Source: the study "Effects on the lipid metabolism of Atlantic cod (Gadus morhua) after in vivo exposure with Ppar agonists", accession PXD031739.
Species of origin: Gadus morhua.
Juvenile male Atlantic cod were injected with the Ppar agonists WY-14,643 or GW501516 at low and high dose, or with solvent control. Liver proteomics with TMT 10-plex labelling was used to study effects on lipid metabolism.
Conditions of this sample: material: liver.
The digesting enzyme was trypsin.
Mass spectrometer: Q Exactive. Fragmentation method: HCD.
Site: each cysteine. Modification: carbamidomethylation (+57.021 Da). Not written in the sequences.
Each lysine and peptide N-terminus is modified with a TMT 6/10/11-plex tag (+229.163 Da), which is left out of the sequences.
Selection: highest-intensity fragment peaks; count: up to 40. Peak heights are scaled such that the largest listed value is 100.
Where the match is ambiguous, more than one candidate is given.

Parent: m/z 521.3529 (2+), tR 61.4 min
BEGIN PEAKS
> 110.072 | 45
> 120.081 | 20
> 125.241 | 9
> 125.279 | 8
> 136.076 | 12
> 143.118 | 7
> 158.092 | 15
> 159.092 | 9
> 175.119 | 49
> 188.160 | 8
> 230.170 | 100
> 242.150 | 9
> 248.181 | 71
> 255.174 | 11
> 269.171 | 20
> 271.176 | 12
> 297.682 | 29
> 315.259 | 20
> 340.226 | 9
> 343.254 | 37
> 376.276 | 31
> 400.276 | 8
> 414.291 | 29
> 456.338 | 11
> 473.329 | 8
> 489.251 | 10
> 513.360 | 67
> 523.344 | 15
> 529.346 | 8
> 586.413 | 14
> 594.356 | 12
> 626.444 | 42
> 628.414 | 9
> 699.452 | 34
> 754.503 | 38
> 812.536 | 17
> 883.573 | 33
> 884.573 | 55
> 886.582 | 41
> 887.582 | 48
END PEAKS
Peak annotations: y1 +R (175.119) | y4 +LQI (529.346) | y5 +V (628.414) | y6 +A (699.452) | b1 +L (343.254) | b2 +A (414.291) | b3 +V (513.360) | b4 +L (626.444) | b5 +Q (754.503) | y1-NH3 (158.092) | y2-NH3 (271.176) | a1 (315.259) | cleaved tag (230.170)
Sequence: LAVLQIR
Reliability: very high
Chemical formula: C45[13C]4H89N12[15N]O11; Calculated monoisotopic mass: 1040.6909 Da; Precursor mass error: +0.3 ppm; Matched intensity: 45%; Bonds covered: 6 of 6; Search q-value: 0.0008; Protein: Proteasome assembly chaperone 2 (A0A8C4YZ25); Taxon: Gadus morhua; Precursor neutral mass: 1040.691 Da; Order not shown by the fragments: none